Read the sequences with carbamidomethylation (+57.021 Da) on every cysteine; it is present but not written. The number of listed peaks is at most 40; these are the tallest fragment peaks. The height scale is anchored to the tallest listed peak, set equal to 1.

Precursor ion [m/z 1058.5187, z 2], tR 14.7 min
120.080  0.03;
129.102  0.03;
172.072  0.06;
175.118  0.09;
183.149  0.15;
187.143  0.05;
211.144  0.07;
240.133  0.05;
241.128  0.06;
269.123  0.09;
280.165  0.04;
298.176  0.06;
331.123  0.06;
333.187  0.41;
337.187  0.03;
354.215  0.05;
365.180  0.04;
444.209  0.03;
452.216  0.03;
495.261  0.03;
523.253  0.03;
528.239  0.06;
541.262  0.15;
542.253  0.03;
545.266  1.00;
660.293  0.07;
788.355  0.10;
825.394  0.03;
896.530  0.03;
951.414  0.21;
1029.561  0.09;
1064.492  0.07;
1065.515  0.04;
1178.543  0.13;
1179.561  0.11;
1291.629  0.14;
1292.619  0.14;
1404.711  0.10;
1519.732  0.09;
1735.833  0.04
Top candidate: GNPLSQDILNLYQDPDGTR 0.99
Modified residues: none; Chemical formula: C90H142N26O33; Share of listed intensity explained: 80%; Bond coverage: 13 of 18; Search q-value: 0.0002
What each peak is:
545.266,y5
333.187,y3
951.414,y8
183.149,internal PL-CO
541.262,internal PLSQD
1291.629,y11
1178.543,y10
788.355,y7
1404.711,y12
1519.732,y13
269.123,b3
175.118,y1
660.293,y6
211.144,internal PL
1064.492,y9
172.072,b2
298.176,internal PLS
331.123,internal SQD
528.239,y5-NH3
241.128,a3
365.180,b4-NH3
280.165,internal PLS-H2O
444.209,internal LSQD
452.216,b5-NH3

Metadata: Cleavage enzyme: trypsin. Spectrometer: Orbitrap Fusion Lumos.